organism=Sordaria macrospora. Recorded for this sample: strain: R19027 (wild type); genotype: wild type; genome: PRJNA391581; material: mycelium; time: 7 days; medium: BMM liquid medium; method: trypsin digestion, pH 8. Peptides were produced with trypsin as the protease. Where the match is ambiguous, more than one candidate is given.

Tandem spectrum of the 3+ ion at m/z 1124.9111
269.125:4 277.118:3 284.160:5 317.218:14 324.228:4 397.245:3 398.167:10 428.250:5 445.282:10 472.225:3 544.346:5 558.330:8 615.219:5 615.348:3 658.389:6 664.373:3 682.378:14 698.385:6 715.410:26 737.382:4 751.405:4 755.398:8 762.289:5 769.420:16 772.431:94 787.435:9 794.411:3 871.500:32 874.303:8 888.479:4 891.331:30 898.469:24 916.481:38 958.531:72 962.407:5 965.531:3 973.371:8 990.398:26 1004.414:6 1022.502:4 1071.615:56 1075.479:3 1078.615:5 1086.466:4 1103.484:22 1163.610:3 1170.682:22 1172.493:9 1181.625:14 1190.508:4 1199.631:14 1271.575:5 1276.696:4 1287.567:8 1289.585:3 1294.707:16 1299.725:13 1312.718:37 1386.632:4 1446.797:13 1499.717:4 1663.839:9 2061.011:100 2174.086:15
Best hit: FSPLLGTAEPSVIPGNEGC[Carbamidomethyl]FEVLSVGGNVQGLK
Probability correct: 0.99
Other possibilities: none in contention
Modifications: carbamidomethylation on C19; Elemental formula: C150H238N38O48S; Matched intensity: 78%; Bonds covered: 19 of 32; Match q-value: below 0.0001; From protein: enoyl-[acyl-carrier-protein] reductase (SMACR_01336, A0A8S8ZWC3); Protein's organism: Sordaria macrospora
What each peak is: 317.218: y3 +GLK, 445.282: y4 +Q, 544.346: y5 +V, 658.389: y6 +N, 715.410: y7 +G, 772.431: y8 +G, 871.500: y9 +V, 958.531: y10 +S, 1071.615: y11 +L, 1170.682: y12 +V, 1299.725: y13 +E, 1446.797: y14 +F, 1663.839: y16 +GC[Carbamidomethyl], 2061.011: y20, 2174.086: y21 +I, 558.330: b5, 615.348: b6 +G, 787.435: b8 +TA, 916.481: b9 +E, 1199.631: b12 +PSV, 1312.718: b13 +I, 428.250: y4-NH3, 755.398: y8-NH3, 1022.502: y20-NH3 2+, 698.385: b7-H2O, 769.420: b8-H2O, 898.469: b9-H2O, 1181.625: b12-H2O, 1294.707: b13-H2O, 888.479: a9, 269.125: internal-PGN, 277.118: internal-FE, 284.160: internal-PSV, 324.228: internal-PLL, 397.245: internal-PSVI, 398.167: internal-PGNE, 615.219: internal-PGNEGC[Carbamidomethyl]